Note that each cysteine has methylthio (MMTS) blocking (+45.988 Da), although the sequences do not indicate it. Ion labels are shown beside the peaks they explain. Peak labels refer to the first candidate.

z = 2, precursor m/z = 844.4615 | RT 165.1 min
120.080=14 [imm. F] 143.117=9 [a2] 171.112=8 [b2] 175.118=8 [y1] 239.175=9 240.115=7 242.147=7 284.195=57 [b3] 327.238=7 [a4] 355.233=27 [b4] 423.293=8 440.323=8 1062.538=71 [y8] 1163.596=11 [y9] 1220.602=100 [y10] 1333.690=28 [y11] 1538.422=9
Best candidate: GLLALGTPLQWFESR
Match probability: 0.99
Alternative assignments: nothing close
Monoisotopic mass: 1686.9093 Da
Intensity explained: 88%
Bond coverage: 7 of 14
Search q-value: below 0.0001
Protein match: Glutamate--cysteine ligase (GSH1, P32477)
Species: Saccharomyces cerevisiae
Observed mass: 1686.908 Da

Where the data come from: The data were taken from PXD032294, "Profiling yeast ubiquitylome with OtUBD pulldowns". Source organism: Saccharomyces cerevisiae. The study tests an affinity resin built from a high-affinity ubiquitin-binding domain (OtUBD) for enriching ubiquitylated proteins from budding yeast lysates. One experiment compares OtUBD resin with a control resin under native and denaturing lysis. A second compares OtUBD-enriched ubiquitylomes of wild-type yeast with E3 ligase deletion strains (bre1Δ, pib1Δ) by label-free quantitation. Experimental condition: material: whole cell lysate, affinity pulldown eluate; medium: YPD; time: mid-exponential phase. The protein sample was treated with trypsin for digestion. The mass spectrometer used for acquisition was Q Exactive.